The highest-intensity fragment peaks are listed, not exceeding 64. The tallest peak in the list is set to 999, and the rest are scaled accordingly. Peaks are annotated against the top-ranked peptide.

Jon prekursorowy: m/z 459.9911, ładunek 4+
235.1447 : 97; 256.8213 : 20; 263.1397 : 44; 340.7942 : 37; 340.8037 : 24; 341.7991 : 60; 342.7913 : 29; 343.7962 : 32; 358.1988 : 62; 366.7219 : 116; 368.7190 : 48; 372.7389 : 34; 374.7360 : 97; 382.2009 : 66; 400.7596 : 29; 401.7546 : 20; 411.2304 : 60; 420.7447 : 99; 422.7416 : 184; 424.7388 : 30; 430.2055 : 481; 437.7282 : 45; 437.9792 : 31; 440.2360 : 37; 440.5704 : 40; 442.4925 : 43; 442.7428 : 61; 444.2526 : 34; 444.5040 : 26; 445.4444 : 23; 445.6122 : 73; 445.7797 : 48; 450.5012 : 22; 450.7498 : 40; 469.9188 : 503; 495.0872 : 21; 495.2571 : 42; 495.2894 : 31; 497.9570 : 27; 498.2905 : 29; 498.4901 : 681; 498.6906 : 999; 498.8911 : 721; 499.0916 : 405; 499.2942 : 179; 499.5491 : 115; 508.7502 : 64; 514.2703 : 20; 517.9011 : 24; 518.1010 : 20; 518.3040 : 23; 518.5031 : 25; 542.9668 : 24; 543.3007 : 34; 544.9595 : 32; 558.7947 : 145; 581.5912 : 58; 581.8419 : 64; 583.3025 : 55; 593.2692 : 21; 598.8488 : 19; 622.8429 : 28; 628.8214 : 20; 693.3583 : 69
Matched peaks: y7+ (693.3583), y8++ (411.2304), y11++ (558.7947), y12++ (622.8429), y13+++ (469.9188), b4+ (430.2055), b5+ (593.2692), b9++ (508.7502), b10+++ (382.2009), b15+++ (544.9595), b16+++ (583.3025)
Possible identities:
1. RASDYKSAHKGFKGVDA	0.90
Chemical formula: C80H125N25O25
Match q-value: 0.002
Protein: Myelin basic protein (MBP, P02686)
Position in protein: 264-280
Species: Homo sapiens
Precursor neutral mass: 1835.935 Da

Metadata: Taxonomy: Homo sapiens. The sample: material: CUSA fluid from 5-ALA negative periphery; clinical group: newly diagnosed glioblastoma; extract: <10 kDa filtrate, intact peptides (FASP); pooling: pooled across patients. The peptides were analyzed without enzymatic digestion. Mass spectrometer: LTQ Orbitrap Elite.